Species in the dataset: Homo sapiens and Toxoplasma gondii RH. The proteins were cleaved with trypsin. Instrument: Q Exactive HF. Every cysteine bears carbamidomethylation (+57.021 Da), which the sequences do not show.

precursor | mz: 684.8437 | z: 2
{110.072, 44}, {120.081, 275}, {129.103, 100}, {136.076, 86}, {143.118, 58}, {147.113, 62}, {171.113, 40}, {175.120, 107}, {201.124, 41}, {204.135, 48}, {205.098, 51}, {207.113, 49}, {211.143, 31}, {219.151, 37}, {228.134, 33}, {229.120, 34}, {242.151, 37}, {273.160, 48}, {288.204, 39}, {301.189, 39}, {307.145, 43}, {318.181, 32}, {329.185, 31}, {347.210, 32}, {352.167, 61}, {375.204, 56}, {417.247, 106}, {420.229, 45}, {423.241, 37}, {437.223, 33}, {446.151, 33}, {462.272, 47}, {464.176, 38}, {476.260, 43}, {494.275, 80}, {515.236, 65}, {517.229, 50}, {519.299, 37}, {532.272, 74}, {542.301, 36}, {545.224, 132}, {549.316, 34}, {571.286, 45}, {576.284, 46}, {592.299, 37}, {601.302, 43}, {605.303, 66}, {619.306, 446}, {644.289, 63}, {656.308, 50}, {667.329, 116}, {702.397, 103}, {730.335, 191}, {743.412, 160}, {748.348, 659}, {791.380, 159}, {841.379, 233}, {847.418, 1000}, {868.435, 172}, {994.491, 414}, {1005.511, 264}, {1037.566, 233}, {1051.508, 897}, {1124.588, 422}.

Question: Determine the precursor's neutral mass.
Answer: Neutral mass: 1367.673 Da; formula: (m/z − 1.00728) × 2.

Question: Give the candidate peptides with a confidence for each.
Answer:
#1 GLFGFVESDNVGK [very high]

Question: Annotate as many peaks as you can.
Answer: 120.081 immonium F, 129.103 y1-H2O+, 143.118 a2+, 147.113 y1+, 171.113 b2+, 201.124 int. VE-CO, 204.135 y2+, 205.098 int. FG, 229.120 int. VE, 318.181 b3+, 347.210 a4+, 352.167 int. FGF, 375.204 b4+, 417.247 y4+, 446.151 int. ESDN, 532.272 y5+, 619.306 y6+, 730.335 y7-H2O+, 748.348 y7+, 847.418 y8+, 994.491 y9+, 1051.508 y10+

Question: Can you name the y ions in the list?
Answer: y1, y2, y4, y5, y6, y7, y8, y9 and y10.